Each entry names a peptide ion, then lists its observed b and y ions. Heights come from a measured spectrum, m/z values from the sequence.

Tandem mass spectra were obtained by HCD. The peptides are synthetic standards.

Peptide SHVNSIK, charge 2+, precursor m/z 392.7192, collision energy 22
147.113 350 y1
225.098 809 b2
260.197 40 y2
263.124 30 b5 2+
319.666 10 b6 2+
324.167 150 b3
347.229 40 y3
349.203 559 y6 2+
438.210 60 b4
461.272 210 y4
525.242 240 b5
560.340 999 y5
638.326 120 b6

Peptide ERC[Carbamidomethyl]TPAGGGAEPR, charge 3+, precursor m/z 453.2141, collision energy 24
175.119 100 y1
265.140 100 y5 2+
272.172 370 y2
293.651 170 y6 2+
322.162 90 y7 2+
322.645 220 b5 2+
358.163 170 b6 2+
386.674 100 b7 2+
401.214 230 y3
406.206 290 y9 2+
472.251 130 y4
529.273 320 y5
547.229 460 b4
586.294 310 y6
643.316 999 y7
714.353 180 y8
715.319 290 b6
772.341 200 b7
829.362 70 b8

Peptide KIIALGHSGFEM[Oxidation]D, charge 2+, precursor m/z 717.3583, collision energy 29
134.045 45 y1
242.186 727 b2
281.080 818 y2
355.270 500 b3
410.123 182 y3
426.307 318 b4
439.266 45 b9 2+
512.801 91 b10 2+
539.392 409 b5
557.191 45 y4
577.322 636 b11 2+
596.413 91 b6
614.213 91 y5
650.840 409 b12 2+
701.245 272 y6
733.472 227 b7
820.504 136 b8
838.304 182 y7
877.525 136 b9
895.325 636 y8
1008.409 454 y9
1024.594 227 b10
1079.446 772 y10
1153.636 363 b11
1192.530 999 y11
1305.614 227 y12

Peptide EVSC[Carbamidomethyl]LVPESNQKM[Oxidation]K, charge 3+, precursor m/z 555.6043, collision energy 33
147.113 30 y1
229.118 70 b2
294.148 30 y2
376.192 30 y6 2+
422.243 20 y3
440.713 30 y7 2+
489.240 999 y8 2+
538.774 230 y9 2+
550.302 10 y4
589.265 10 b5
595.316 70 y10 2+
664.345 20 y5
675.331 30 y11 2+
718.847 50 y12 2+
751.377 90 y6
880.419 50 y7
977.472 470 y8
1076.541 30 y9

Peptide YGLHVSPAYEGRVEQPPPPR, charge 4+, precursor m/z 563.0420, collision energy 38
175.119 250 y1
221.092 30 b2
233.642 190 y4 2+
272.172 160 y2
282.169 310 y5 2+
329.171 60 b6 2+
334.176 20 b3
369.224 569 y3
377.698 80 b7 2+
413.216 10 b8 2+
466.277 999 y4
471.235 440 b4
563.330 859 y5
566.815 559 y10 2+
570.303 480 b5
631.336 569 y11 2+
639.331 200 y17 3+
657.336 430 b6
691.389 90 y6
712.868 579 y12 2+
715.365 20 b13 2+
748.386 180 y13 2+
779.886 140 b14 2+
796.913 90 y14 2+
820.431 60 y7
825.425 320 b8
840.429 70 y15 2+
843.915 60 b15 2+
919.500 90 y8
988.489 50 b9
1117.531 140 b10

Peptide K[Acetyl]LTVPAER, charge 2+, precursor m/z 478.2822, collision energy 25
175.119 30 y1
284.197 310 b2
375.199 10 y3
385.245 150 b3
472.251 559 y4
484.313 40 b4
571.320 160 y5
672.367 999 y6
785.452 120 y7

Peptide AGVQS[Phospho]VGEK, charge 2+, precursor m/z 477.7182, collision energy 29
129.066 350 b2
147.113 949 y1
228.134 719 b3
276.155 110 y2
333.177 999 y3
356.193 210 b4
364.155 250 y6 2+
413.689 420 y7 2+
432.245 410 y4
599.244 889 y5
727.302 509 y6
883.392 709 y8

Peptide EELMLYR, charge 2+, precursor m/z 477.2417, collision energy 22
175.119 150 y1
259.092 250 b2
291.657 80 y4 2+
338.182 689 y2
348.199 250 y5 2+
372.177 70 b3
451.266 999 y3
582.307 709 y4
695.391 480 y5

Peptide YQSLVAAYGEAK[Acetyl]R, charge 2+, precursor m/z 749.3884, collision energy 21
175.119 30 y1
292.129 390 b2
345.224 60 y2
379.161 110 b3
416.262 80 y3
492.245 120 b4
545.304 80 y4
591.314 240 b5
602.326 430 y5
662.351 150 b6
667.857 20 y12 2+
733.388 140 b7
765.389 480 y6
836.426 509 y7
896.451 140 b8
907.463 999 y8
1006.532 380 y9
1119.616 110 y10
1206.648 539 y11
1323.658 30 b12